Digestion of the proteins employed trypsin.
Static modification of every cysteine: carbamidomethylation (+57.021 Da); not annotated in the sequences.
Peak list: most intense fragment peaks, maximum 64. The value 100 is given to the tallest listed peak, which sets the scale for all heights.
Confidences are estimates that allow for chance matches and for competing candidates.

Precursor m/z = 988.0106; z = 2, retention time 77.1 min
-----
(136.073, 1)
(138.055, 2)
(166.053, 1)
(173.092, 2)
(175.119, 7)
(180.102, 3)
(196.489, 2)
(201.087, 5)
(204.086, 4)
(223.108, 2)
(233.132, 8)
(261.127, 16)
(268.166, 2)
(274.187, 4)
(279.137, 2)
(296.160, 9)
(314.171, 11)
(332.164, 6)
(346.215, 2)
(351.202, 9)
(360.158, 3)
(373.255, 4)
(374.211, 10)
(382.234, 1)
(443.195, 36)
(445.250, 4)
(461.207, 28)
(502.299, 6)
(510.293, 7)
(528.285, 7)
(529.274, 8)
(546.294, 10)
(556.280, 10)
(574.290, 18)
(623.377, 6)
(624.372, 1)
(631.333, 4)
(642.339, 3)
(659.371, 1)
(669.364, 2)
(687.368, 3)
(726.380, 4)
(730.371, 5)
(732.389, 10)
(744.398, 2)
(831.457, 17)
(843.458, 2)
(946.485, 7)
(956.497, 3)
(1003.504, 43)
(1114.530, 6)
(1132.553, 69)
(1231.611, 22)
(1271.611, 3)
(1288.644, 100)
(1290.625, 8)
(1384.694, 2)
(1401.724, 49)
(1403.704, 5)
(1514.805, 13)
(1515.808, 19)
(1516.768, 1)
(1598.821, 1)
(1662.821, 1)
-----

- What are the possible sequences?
  EALM[+15.9949]ILGVEGDVTEEVVR
Confidence: 0.99

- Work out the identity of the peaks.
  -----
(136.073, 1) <?>
(138.055, 2) <?>
(166.053, 1) <?>
(173.092, 2) <a2>
(175.119, 7) <y1>
(180.102, 3) <?>
(196.489, 2) <?>
(201.087, 5) <b2>
(204.086, 4) <?>
(223.108, 2) <?>
(233.132, 8) <internal LM[+15.9949]-CO>
(261.127, 16) <internal LM[+15.9949]>
(268.166, 2) <?>
(274.187, 4) <y2>
(279.137, 2) <?>
(296.160, 9) <b3-H2O>
(314.171, 11) <b3>
(332.164, 6) <internal ALM[+15.9949]>
(346.215, 2) <?>
(351.202, 9) <?>
(360.158, 3) <?>
(373.255, 4) <y3>
(374.211, 10) <internal LM[+15.9949]I>
(382.234, 1) <?>
(443.195, 36) <b4-H2O>
(445.250, 4) <internal ALM[+15.9949]I>
(461.207, 28) <b4>
(502.299, 6) <y4>
(510.293, 7) <b5-CH4SO>
(528.285, 7) <?>
(529.274, 8) <?>
(546.294, 10) <a5>
(556.280, 10) <b5-H2O>
(574.290, 18) <b5>
(623.377, 6) <b6-CH4SO>
(624.372, 1) <?>
(631.333, 4) <?>
(642.339, 3) <?>
(659.371, 1) <?>
(669.364, 2) <b6-H2O>
(687.368, 3) <b6>
(726.380, 4) <b7-H2O>
(730.371, 5) <?>
(732.389, 10) <y6>
(744.398, 2) <b7>
(831.457, 17) <y7>
(843.458, 2) <b8>
(946.485, 7) <y8>
(956.497, 3) <?>
(1003.504, 43) <y9>
(1114.530, 6) <y10-H2O>
(1132.553, 69) <y10>
(1231.611, 22) <y11>
(1271.611, 3) <y12-NH3>
(1288.644, 100) <y12>
(1290.625, 8) <?>
(1384.694, 2) <y13-NH3>
(1401.724, 49) <y13>
(1403.704, 5) <?>
(1514.805, 13) <y14>
(1515.808, 19) <y14 13C>
(1516.768, 1) <?>
(1598.821, 1) <?>
(1662.821, 1) <?>
-----

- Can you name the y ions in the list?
  y1, y2, y3, y4, y6, y7, y8, y9, y10, y11, y12, y13 and y14.

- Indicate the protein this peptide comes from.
  D-3-phosphoglycerate dehydrogenase (SMACR_03452, A0A8S8ZXM4), residues 619 to 636.